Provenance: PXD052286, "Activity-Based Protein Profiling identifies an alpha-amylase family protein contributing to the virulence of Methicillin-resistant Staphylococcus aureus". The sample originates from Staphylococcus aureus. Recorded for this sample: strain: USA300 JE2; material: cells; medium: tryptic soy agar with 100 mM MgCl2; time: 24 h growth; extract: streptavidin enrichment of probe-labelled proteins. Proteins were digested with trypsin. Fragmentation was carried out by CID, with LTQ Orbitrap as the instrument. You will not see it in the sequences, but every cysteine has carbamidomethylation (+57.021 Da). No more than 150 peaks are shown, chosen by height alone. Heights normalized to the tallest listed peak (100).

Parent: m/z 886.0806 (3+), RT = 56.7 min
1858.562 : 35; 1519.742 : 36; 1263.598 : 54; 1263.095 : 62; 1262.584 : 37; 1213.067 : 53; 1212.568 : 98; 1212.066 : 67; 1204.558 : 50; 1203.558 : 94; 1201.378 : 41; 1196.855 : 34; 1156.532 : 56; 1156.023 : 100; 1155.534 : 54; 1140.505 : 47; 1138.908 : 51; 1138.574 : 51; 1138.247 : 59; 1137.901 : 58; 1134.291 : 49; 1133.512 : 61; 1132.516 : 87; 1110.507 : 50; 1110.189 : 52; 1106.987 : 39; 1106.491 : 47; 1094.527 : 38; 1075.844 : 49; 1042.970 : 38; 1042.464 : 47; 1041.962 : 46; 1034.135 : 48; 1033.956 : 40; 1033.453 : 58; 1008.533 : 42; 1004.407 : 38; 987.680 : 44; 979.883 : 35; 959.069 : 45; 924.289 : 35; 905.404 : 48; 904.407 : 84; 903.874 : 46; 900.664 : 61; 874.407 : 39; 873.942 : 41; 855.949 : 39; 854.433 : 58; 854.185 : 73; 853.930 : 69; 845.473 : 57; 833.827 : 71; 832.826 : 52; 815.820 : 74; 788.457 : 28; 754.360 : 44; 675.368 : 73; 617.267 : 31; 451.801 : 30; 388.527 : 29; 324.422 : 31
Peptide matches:
#1 VNDFDEAIEVANDTDYGLTGAVITN	0.90
Molecular formula: C114H174N28O45
Calculated mass: 2655.2188 Da
Matched intensity: 21%
Protein: 1-pyrroline-5-carboxylate dehydrogenase (rocA, P63939)
Protein's organism: Staphylococcus aureus
Measured neutral mass: 2655.220 Da
Order not shown by the fragments: V1-I8, N12-D15, T19-N25
Annotated peaks: 675.368 y7, 788.457 y8, 845.473 y9, 1008.533 y10, 904.407 b8, 1033.453 b9, 1132.516 b10, 1203.558 b11, 905.404 b8 M+1, 1133.512 b10 M+1, 1204.558 b11 M+1